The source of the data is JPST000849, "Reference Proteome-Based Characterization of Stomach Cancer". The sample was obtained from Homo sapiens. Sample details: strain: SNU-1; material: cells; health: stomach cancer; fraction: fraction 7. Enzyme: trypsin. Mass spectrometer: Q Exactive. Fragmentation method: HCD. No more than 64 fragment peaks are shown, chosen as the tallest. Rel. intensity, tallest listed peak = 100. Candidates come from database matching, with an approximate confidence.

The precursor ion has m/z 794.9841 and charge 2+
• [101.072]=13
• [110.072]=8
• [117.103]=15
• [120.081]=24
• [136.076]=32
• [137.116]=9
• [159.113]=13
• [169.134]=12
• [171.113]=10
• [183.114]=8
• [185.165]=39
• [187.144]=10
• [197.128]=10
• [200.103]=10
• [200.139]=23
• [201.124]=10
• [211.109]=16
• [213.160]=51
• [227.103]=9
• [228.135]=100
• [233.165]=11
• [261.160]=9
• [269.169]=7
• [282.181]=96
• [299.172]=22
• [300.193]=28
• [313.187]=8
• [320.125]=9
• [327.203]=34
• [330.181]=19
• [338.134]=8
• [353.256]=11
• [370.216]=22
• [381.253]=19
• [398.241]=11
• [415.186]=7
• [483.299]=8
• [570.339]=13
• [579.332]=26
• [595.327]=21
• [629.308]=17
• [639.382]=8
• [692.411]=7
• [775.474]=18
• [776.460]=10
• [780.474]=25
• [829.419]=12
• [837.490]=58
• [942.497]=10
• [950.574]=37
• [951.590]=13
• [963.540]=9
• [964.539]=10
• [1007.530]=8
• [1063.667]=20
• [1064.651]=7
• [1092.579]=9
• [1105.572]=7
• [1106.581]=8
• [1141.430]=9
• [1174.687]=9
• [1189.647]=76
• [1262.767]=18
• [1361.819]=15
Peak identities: 269.169 (y2 +NK(+8)), 370.216 (y3 +T), 483.299 (y4 +I), 570.339 (y5 +S), 780.474 (y7 +PL), 837.490 (y8 +G), 950.574 (y9 +L), 1063.667 (y10 +I), 1262.767 (y12 +AQ), 1361.819 (y13 +V), 228.135 (b2 +VQ), 327.203 (b3 +V), 398.241 (b4 +A), 639.382 (b6 +QI), 137.116 (y1-H2O), 1174.687 (y11-NH3), 211.109 (b2-NH3), 200.139 (a2), 299.172 (internal-QVA), 313.187 (internal-AQI), 101.072 (imm. Q)
Call: VQVAQILGPLSITNK(+8) (confident)
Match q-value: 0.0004
Protein match: Ubiquitin-associated domain-containing protein 2 (UBAC2, Q8NBM4)
Protein's organism: Homo sapiens
Residues the ladder does not order: V1-Q2, P9-L10, N14-K15